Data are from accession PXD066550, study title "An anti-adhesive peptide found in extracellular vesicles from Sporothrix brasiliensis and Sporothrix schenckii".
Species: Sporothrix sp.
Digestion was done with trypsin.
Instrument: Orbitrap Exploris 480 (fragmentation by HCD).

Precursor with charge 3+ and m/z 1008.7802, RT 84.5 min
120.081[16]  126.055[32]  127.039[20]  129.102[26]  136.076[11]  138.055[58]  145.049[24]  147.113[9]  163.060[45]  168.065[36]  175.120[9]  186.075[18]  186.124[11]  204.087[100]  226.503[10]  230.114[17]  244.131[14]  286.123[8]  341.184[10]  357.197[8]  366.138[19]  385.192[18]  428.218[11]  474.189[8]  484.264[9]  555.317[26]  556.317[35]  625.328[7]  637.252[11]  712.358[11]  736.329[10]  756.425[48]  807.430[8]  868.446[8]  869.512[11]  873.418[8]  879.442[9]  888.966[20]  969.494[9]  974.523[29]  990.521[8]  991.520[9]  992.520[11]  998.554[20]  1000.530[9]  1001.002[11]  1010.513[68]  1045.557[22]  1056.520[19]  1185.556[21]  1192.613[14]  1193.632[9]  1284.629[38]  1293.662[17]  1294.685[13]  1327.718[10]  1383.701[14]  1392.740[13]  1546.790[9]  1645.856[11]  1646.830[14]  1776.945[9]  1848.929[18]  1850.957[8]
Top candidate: GN[+1378.4757]FTDIELPALNDVK (90%)
Modified residues: an N-glycan of composition HexNAc2Hex6 on N2 | Molecular formula: C125H202N20O65 | Intensity explained: 37% | Backbone bonds with an ion: 6 of 14 | From protein: Cell wall protein Ecm33 (ecm33, A0ABP0DTA9) | Protein positions: 302-316 | Precursor neutral mass: 3023.319 Da | Order not fixed by the main ion series: G1-F3, T4-D5, P9-V14
Interpreted peaks: 120.081 imm F, 129.102 y1-H2O, 138.055 oxonium HexNAc fragment, 147.113 y1, 168.065 oxonium HexNAc-2H2O, 186.075 oxonium HexNAc-H2O, 204.087 oxonium HexNAc, 366.138 oxonium HexHexNAc, 556.317 y10++, 756.425 y7, 869.512 y8, 998.554 y9, 1327.718 y12, 1645.856 Y0, 1848.929 Y1